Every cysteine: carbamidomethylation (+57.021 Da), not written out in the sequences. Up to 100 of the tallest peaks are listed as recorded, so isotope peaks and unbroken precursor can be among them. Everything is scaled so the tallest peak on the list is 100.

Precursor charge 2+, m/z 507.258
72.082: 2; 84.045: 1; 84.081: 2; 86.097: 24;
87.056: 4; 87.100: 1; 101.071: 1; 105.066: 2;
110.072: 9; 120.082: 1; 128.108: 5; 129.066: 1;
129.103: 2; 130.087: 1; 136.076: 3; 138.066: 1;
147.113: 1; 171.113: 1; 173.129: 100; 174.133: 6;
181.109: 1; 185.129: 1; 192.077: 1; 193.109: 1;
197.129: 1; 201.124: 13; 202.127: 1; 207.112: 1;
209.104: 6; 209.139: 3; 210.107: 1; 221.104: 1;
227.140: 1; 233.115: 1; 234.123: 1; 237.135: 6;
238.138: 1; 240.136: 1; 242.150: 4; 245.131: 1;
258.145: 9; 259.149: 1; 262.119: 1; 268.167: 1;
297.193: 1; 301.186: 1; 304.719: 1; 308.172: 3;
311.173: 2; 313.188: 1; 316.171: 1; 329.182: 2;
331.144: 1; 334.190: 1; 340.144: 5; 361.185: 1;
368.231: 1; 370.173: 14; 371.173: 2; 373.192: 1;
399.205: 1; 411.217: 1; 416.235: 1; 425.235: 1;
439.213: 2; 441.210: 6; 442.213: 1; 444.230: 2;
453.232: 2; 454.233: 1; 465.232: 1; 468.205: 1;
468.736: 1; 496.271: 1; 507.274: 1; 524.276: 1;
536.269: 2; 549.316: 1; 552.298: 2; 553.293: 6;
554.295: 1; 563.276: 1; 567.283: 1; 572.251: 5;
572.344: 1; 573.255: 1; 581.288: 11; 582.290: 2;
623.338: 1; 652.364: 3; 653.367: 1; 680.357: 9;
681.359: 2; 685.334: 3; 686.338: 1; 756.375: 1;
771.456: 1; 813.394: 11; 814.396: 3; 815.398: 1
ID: SIGALMAHVD (confident, 99%)
Matched intensity: 77%; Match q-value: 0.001; Observed mass: 1012.501 Da; Residues whose order the peaks leave open: S1-I2, V9-D10
Fragment annotation: {"72.082": "V immonium", "86.097": "L/I immonium", "87.100": "L/I immonium isotope", "101.071": "int(GA-CO)", "110.072": "H immonium", "129.066": "int(GA)", "171.113": "int(IG)", "173.129": "a(2)", "174.133": "a(2) isotope", "181.109": "int(AH-CO)", "185.129": "int(AL)", "201.124": "b(2)", "202.127": "b(2) isotope", "209.104": "int(AH)", "209.139": "int(HV-CO)", "210.107": "int(AH) isotope", "233.115": "y(2)", "237.135": "int(HV)", "238.138": "int(HV) isotope", "240.136": "b(3)-H2O", "242.150": "int(IGA)", "245.131": "int(LM)", "258.145": "b(3)", "259.149": "b(3) isotope", "301.186": "a(4)", "308.172": "int(AHV)", "311.173": "b(4)-H2O", "316.171": "int(ALM)", "329.182": "b(4)", "340.144": "int(MAH)", "370.173": "y(3)", "371.173": "y(3) isotope", "373.192": "int(GALM)", "439.213": "int(MAHV)", "441.210": "y(4)", "442.213": "y(4) isotope", "453.232": "int(LMAH)", "454.233": "int(LMAH) isotope", "572.251": "y(5)", "573.255": "y(5) isotope", "685.334": "y(6)", "686.338": "y(6) isotope", "756.375": "y(7)", "813.394": "y(8)", "814.396": "y(8) isotope", "815.398": "y(8) 2nd isotope"}

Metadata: Taxon: Homo sapiens. Conditions of this sample: material: cell lysate GST pull-down; extract: GST affinity purification, tryptic peptides. Cleaved with trypsin. Fragmentation: HCD; instrument: Q Exactive.